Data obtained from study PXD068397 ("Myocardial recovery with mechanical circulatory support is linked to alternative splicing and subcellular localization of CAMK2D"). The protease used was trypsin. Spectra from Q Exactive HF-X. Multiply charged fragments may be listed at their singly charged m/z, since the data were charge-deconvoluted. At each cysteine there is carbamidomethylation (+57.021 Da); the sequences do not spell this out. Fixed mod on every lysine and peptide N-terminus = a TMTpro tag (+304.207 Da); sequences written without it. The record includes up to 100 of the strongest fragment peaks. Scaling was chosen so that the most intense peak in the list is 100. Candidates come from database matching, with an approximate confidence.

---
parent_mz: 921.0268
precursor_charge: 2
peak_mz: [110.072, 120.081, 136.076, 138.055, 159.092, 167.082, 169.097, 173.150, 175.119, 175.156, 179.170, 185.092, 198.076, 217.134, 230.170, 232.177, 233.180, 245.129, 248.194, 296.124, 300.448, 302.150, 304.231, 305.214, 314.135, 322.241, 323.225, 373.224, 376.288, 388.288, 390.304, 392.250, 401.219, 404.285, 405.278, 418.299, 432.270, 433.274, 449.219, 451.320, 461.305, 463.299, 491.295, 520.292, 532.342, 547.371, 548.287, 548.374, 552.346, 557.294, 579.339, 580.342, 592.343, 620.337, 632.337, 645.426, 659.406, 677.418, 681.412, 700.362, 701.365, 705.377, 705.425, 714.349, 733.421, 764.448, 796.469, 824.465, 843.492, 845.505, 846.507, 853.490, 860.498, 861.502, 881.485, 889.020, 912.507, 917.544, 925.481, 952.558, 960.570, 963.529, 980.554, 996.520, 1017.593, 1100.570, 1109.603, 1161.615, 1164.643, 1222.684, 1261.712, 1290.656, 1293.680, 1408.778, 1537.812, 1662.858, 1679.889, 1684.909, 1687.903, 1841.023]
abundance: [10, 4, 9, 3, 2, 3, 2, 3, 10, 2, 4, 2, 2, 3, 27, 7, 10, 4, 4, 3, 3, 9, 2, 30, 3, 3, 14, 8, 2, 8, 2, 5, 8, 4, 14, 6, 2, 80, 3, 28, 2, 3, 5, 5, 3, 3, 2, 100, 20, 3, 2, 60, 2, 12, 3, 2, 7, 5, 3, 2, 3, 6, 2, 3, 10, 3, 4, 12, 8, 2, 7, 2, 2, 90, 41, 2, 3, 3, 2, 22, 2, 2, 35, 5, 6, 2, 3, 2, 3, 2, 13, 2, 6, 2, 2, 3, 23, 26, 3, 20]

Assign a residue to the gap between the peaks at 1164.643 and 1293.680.
A difference of 129.037 is observed; it matches glutamate (E), residue mass 129.043.

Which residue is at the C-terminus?
That is lysine (K).

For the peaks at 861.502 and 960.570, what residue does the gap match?
A difference of 99.068 is observed; it matches valine (V), residue mass 99.068.

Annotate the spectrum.
451.320: y1, 548.374: y2, 677.418: y3, 764.448: y4, 861.502: y5, 960.570: y6, 1017.593: y7, 1261.712: y9, 1408.778: y10, 433.274: b1, 580.342: b2, 824.465: b4, 881.485: b5, 980.554: b6, 1164.643: b8, 1293.680: b9, 659.406: y3-H2O, 843.492: y5-H2O, 963.529: b6-NH3, 405.278: a1, 552.346: a2, 796.469: a4, 853.490: a5, 952.558: a6, 912.507: precursor-NH3 2+, 167.082: PS-H2O internal, 185.092: PS internal, 217.134: FP-CO internal, 245.129: FP internal, 296.124: PSE-H2O internal, 302.150: PFG internal, 314.135: PSE internal, 401.219: PFGV internal, 449.219: FPFG internal, 120.081: Imm-F, 305.214: whole tag

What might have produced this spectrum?
QFPFGVPSEPK (very strong, 99%)